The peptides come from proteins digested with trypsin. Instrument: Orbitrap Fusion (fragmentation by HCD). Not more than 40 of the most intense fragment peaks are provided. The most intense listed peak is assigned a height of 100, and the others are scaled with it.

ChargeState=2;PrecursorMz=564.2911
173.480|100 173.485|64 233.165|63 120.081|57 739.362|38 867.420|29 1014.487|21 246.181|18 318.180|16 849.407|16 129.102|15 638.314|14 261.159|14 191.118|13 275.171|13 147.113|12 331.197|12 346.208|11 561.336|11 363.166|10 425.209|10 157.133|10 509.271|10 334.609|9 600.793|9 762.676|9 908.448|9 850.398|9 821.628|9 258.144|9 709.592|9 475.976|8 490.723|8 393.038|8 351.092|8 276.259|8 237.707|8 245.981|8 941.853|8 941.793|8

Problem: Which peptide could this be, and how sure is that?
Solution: IFQTEYAQK
Estimated confidence: 0.99

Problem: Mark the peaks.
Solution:
* 120.081 = imm. F
* 129.102 = y1-H2O
* 147.113 = y1
* 233.165 = a2
* 258.144 = y2-NH3
* 261.159 = b2
* 275.171 = y2
* 346.208 = y3
* 363.166 = YAQ internal
* 425.209 = y7-H2O++
* 509.271 = y4
* 638.314 = y5
* 739.362 = y6
* 849.407 = y7-H2O
* 850.398 = y7-NH3
* 867.420 = y7
* 1014.487 = y8

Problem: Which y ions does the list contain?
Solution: y1, y2, y3, y4, y5, y6, y7 and y8.

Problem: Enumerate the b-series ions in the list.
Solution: b2.